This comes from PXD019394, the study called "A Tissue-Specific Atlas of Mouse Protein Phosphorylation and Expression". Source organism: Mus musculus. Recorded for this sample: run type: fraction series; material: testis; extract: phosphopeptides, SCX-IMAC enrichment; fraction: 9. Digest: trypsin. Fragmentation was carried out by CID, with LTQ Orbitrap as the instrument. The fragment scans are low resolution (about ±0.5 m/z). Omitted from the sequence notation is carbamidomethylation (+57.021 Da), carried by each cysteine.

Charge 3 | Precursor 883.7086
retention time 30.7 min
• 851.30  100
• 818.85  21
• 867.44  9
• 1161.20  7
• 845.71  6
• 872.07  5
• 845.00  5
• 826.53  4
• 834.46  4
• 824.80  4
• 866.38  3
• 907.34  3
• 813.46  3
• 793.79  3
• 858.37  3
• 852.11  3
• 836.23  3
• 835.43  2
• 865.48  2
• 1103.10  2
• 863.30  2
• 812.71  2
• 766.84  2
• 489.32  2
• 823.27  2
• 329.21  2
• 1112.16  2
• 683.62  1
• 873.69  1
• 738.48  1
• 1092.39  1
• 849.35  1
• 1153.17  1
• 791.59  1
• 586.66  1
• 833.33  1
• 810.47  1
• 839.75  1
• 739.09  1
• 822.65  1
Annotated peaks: y22-H3PO4^3+ 793.79, y22^3+ 826.53, b7 836.23, precursor-H3PO4^3+ 851.30, y17-H3PO4^2+ 858.37, y16^2+ 872.07, b8 907.34, y21^2+ 1161.20
Plausible peptides:
- TARPNS(ph)EAPLS(ph)GSEDADDSNKLSK (confidence 0.50)
- TARPNS(ph)EAPLSGS(ph)EDADDSNKLSK (confidence 0.30)
- T(ph)ARPNSEAPLS(ph)GSEDADDSNKLSK (confidence 0.05)
Protein match: Eukaryotic translation initiation factor 5B (Eif5b, Q05D44) | Species: Mus musculus | Neutral mass: 2648.104 Da